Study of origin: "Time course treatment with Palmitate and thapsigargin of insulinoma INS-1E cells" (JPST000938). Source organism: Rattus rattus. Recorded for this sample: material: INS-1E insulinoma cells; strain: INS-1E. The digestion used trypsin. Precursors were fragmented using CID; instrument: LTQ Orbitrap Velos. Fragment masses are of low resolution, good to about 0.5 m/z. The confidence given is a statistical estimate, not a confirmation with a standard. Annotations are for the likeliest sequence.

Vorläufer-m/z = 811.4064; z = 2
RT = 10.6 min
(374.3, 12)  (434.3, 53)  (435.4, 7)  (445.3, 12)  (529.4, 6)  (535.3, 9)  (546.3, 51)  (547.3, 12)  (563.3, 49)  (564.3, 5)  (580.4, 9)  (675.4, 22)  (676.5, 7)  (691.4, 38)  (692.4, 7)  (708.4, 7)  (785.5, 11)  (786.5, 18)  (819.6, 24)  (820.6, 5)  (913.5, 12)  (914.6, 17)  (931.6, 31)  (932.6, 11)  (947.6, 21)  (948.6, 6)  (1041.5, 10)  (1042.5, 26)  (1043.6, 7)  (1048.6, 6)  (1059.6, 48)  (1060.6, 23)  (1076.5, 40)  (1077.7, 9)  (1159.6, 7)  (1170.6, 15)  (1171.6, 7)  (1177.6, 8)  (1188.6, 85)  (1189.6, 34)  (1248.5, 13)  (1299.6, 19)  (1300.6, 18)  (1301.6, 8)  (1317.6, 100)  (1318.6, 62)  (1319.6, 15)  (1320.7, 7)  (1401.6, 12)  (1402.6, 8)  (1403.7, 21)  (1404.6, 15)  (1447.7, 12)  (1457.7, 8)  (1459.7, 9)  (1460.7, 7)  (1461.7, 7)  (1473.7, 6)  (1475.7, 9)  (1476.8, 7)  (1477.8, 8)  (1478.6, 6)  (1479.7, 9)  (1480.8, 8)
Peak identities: 374.3 (y3); 445.3 (y4); 546.3 (y5); 675.4 (y6); 931.6 (y8); 1059.6 (y9); 1188.6 (y10); 434.3 (b1); 563.3 (b2); 691.4 (b3); 819.6 (b4); 947.6 (b5); 1076.5 (b6); 1177.6 (b7); 1248.5 (b8); 1447.7 (b10); 529.4 (y5-NH3); 785.5 (y7-H2O); 786.5 (y7-NH3); 913.5 (y8-H2O); 1041.5 (y9-H2O); 1042.5 (y9-NH3); 1170.6 (y10-H2O); 1159.6 (b7-H2O); 535.3 (a2); 1048.6 (a6); 435.4 (b1 13C); 547.3 (y5 13C); 564.3 (b2 13C); 676.5 (y6 13C); 692.4 (b3 13C); 820.6 (b4 13C); 932.6 (y8 13C); 948.6 (b5 13C); 1043.6 (y9-NH3 13C); 1060.6 (y9 13C); 1077.7 (b6 13C); 1189.6 (y10 13C)
Match: [iTRAQ8plex]-EEQQQETAAQR
Certainty: near certain, 99%
Modified residues: an iTRAQ 8-plex tag on the N-terminus
Neutral mass: 1620.798 Da
Termini: one end was not made by the enzyme